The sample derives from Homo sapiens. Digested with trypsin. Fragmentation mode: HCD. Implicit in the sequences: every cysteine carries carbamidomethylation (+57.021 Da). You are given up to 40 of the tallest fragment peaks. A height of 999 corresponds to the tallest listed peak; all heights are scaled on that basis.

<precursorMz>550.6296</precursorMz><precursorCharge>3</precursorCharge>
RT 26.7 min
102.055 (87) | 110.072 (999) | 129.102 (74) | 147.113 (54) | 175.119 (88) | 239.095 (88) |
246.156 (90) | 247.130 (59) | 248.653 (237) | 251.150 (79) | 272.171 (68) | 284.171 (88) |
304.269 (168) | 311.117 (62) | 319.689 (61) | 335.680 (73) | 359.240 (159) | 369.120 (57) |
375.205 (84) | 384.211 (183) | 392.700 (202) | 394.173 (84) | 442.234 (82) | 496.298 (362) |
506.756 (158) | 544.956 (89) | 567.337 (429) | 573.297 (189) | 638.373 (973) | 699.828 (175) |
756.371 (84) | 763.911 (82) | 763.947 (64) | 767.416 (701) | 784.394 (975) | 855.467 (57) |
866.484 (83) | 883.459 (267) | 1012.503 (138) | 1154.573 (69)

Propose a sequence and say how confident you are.
TLRDSPNVEAAHLAR
Est. probability: 0.99
Other contenders: none close

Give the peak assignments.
{"175.119": "y1", "246.156": "y2", "359.240": "y3", "496.298": "y4", "248.653": "y4++", "567.337": "y5", "284.171": "y5++", "638.373": "y6", "319.689": "y6++", "767.416": "y7", "384.211": "y7++", "866.484": "y8", "573.297": "b5", "335.680": "b6++", "784.394": "b7", "392.700": "b7++", "883.459": "b8", "442.234": "b8++", "1012.503": "b9", "506.756": "b9++", "1154.573": "b11", "375.205": "y7-H2O++", "855.467": "a8", "544.956": "p-NH3+++", "251.150": "int HL", "102.055": "immonium E", "110.072": "immonium H"}

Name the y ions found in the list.
y1, y2, y3, y4, y5, y6, y7 and y8.

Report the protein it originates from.
Zinc finger transcription factor Trps1 (TRPS1, Q9UHF7), residues 826 to 840.

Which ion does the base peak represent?
m/z 110.072 is identified as immonium H, representing the immonium ion of histidine.